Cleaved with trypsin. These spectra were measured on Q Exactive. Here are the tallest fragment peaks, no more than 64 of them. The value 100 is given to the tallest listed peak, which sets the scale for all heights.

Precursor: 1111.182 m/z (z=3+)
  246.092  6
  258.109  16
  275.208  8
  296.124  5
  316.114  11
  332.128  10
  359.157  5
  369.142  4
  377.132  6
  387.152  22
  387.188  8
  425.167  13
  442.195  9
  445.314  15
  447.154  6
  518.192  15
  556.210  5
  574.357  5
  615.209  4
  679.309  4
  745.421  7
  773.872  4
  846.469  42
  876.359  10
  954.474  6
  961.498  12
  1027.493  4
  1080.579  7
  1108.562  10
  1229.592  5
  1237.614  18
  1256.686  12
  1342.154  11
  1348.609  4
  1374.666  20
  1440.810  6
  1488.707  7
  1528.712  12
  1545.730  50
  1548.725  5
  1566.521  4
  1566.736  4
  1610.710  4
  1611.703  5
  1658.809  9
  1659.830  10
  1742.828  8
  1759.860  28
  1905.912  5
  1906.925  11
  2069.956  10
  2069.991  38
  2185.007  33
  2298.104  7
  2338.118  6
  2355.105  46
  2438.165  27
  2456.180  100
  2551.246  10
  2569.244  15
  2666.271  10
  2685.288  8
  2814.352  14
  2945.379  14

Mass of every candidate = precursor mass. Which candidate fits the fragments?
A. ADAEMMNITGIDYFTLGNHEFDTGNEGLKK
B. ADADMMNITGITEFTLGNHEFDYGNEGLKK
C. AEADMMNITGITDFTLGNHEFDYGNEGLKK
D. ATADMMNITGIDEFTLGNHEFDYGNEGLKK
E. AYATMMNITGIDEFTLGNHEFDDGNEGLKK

Option A. The matched b and y ions number 26 for A, 6 for B, 16 for C, 6 for D and 4 for E.

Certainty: 99%
Fragment matches: 2456.180 y_22; 1545.730 y_14; 846.469 y_8; 2069.991 y_18; 2185.007 y_19; 1759.860 y_16; 2438.165 y_22-H2O; 387.152 b_4; 1374.666 y_12; 1237.614 y_11; 258.109 b_3; 2569.244 y_23; 445.314 y_4; 518.192 b_5; 2814.352 y_25; 2945.379 y_26; 961.498 y_9; 1528.712 y_14-NH3; 1906.925 y_17; 316.114 internal DAE; 1342.154 y_24++; 1108.562 y_10; 876.359 b_8; 2551.246 y_23-H2O; 2666.271 y_24-NH3; 332.128 internal AEM; 1658.809 y_15; 1742.828 y_16-NH3; 275.208 y_2; 387.188 internal TGID; 1488.707 y_13; 745.421 y_7; 2298.104 y_20; 2338.118 y_21-NH3; 447.154 internal DAEM; 377.132 internal MMN; 246.092 internal MN; 574.357 y_5; 359.157 a_4; 369.142 b_4-H2O